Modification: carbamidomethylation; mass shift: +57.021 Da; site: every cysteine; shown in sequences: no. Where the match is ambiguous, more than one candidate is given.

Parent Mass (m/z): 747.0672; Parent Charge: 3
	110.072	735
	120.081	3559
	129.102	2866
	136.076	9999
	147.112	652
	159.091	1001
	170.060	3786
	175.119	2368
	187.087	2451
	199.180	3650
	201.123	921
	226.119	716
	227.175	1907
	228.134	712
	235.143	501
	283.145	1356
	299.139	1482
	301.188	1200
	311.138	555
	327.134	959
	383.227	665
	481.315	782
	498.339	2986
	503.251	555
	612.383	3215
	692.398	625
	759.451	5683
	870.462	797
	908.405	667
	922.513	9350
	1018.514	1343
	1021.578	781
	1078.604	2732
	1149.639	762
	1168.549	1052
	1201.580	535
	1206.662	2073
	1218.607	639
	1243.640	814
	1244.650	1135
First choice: IISSIQNNYGAGVYFNPLIR
ID confidence: 99%
Modified residues: none; Elemental formula: C103H159N27O29; Bonds covered: 11 of 19; Protein match: Phosphatidate cytidylyltransferase, mitochondrial (Tamm41, Q3TUH1); Neutral mass: 2238.180 Da
Fragment annotation:
136.076	Y immonium
922.513	y(7)
759.451	y(6)
199.180	a(2)
120.081	F immonium
612.383	y(5)
498.339	y(4)
1078.604	y(9)
175.119	y(1)
1206.662	y(11)
227.175	b(2)
283.145	internal-YF-CO
201.123	internal-IS
870.462	b(8)
481.315	y(4)-NH3
1021.578	y(8)
1149.639	y(10)
228.134	internal-AGV
383.227	b(4)-H2O
1218.607	b(12)
311.138	internal-YF
1201.580	b(12)-NH3

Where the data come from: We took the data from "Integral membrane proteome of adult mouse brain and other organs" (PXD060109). Sample origin: Mus musculus. Sample conditions: genotype: wild type; material: spleen; extract: integral membrane fraction (carbonate-extracted); time: adult. Protein cleavage by trypsin.